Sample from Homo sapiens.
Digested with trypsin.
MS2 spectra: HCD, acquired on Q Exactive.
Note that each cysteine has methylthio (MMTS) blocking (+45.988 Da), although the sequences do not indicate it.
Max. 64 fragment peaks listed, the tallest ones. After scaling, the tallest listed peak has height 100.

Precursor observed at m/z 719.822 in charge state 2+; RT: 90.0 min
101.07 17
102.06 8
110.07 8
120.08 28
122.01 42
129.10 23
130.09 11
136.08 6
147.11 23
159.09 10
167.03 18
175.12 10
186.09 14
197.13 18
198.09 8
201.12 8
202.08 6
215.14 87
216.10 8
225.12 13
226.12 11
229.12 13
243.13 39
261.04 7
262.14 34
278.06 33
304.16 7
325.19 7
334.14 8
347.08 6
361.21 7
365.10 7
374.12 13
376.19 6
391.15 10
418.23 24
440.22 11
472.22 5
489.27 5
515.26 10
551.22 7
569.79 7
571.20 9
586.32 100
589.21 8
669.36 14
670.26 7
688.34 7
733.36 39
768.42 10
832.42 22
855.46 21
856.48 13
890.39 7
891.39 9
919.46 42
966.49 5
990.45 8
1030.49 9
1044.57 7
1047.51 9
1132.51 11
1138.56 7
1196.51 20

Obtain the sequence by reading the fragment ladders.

Neutral precursor mass: 1437.629 Da, from m/z 719.822 at charge 2+.

Start at 19.018 (water plus a proton) and follow the y series from the C-terminus:
y1 147.11: +128.09 = K
y2 262.14: +115.03 = D
y3 361.21: +99.07 = V
y4 418.23: +57.02 = G
y5 489.27: +71.04 = A
y6 586.32: +97.05 = P
y7 733.36: +147.04 = M(+15.99)
y8 832.42: +99.06 = V
y9 919.46: +87.04 = S
y10 1047.51: +128.05 = Q
y11 1196.51: +149.00 = C(+45.99)
Whole peptide (MH+) minus the last y ion: 242.13 = possibly E + L/I, or K + N

Together the steps give (242.13 Da)CQSVM(+15.99)PAGVDK, with each open stretch written as its mass.

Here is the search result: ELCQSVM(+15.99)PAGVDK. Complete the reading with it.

Gap 242.13 -> EL (242.127)
Peptide mass: 1437.630 Da (calculated).

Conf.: 99%
Annotated peaks: 101.07 = immonium Q, 102.06 = a1, 129.10 = y1-H2O, 130.09 = y1-NH3, 147.11 = y1, 198.09 = int. QS-H2O, 215.14 = a2, 216.10 = int. QS, 225.12 = b2-H2O, 226.12 = int. PAG, 243.13 = b2, 262.14 = y2, 278.06 = int. CQ, 325.19 = int. PAGV, 334.14 = int. SVM(+15.99), 347.08 = int. CQS-H2O, 361.21 = y3, 365.10 = int. CQS, 374.12 = b3-H2O, 391.15 = int. LCQ, 418.23 = y4, 440.22 = int. PAGVD, 489.27 = y5, 515.26 = y10-H2O²⁺, 586.32 = y6, 589.21 = b5-H2O, 669.36 = y7-CH4SO, 733.36 = y7, 768.42 = y8-CH4SO, 832.42 = y8, 855.46 = y9-CH4SO, 919.46 = y9, 1030.49 = y10-NH3, 1047.51 = y10, 1132.51 = y11-CH4SO, 1196.51 = y11